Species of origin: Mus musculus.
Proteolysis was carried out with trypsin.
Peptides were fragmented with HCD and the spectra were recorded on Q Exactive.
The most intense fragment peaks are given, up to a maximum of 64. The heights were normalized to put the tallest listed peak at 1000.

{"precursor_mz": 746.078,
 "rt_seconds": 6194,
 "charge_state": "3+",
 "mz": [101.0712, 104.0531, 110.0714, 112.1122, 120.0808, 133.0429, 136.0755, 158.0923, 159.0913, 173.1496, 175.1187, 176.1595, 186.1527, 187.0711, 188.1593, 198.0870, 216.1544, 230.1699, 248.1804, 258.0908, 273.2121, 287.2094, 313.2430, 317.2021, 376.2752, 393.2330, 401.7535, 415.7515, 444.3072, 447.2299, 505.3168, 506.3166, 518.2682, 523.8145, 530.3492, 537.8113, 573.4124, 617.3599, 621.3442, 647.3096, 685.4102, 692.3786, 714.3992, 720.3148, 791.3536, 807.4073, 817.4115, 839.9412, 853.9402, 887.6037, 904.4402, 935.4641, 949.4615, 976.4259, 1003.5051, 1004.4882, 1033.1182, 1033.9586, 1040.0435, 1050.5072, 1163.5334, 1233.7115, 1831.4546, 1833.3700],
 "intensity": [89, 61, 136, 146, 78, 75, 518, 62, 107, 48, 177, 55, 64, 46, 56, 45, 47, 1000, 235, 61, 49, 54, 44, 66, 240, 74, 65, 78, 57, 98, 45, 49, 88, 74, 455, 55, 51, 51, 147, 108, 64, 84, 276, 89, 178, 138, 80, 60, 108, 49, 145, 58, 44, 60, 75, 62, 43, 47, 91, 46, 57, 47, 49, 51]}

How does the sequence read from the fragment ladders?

The neutral mass of the precursor (m/z 746.078, 3+) is 2235.212 Da.

y ladder from the C-terminus, baseline water + proton = 19.018:
y1 376.2752: +357.2574 = K(+229.16)
y3 530.3492: +154.0740 = a gap that may be G + P (this step gives no order)
y4 887.6037: +357.2545 = K(+229.16)
y6 1233.7115: +346.1078 = a gap that may be C(+57.02) + W (this step gives no order)
Mass difference, last y ion to MH+: 1002.51 = unidentified residues

b series, read from the N-terminus, starting from a proton (1.007):
b1 317.2021: +316.1948 = S with the terminal +229.16
b? 720.3148: +403.1127 = unidentified residues
b? 791.3536: +71.0388 = A
b? 904.4402: +113.0866 = L/I
b? 1003.5051: +99.0649 = V
b? 1163.5334: +160.0283 = C(+57.02)

b 1163.5334 plus y 887.6037 differs from the neutral mass plus two protons by 186.09 = W

The steps fix (+229.16)-S<gap 403.1127>ALVC(+57.02)WK(+229.16)<gap 154.0740>K(+229.16), where a mass stands for residues that they leave open. I and L are not distinguished.

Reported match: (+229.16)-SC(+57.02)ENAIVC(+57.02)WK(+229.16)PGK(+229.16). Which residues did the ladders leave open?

C(+57.02)EN accounts for the 403.1127 gap (calc. 403.116).
PG accounts for the 154.0740 gap (calc. 154.074).
The peptide's calculated mass is 2235.211 Da.

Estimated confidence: 99%
Annotation: 133.0429 -> imm(C(cam)) | 159.0913 -> imm(W) | 230.1699 -> cleaved tag | 317.2021 -> b1+ | 376.2752 -> y1+ | 444.3072 -> y4++ | 530.3492 -> y3+ | 617.3599 -> y6++ | 720.3148 -> b4+ | 791.3536 -> b5+ | 853.9402 -> b10++ | 887.6037 -> y4+ | 904.4402 -> b6+ | 1003.5051 -> b7+ | 1163.5334 -> b8+ | 1233.7115 -> y6+